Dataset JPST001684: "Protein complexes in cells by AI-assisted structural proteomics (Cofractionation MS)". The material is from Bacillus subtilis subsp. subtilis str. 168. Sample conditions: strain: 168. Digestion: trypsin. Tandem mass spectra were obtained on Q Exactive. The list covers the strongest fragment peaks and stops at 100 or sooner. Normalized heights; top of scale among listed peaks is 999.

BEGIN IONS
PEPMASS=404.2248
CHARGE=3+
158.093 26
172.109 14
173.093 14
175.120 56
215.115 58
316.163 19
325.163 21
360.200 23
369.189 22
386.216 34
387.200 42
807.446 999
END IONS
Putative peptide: none found
Measured neutral mass: 1209.653 Da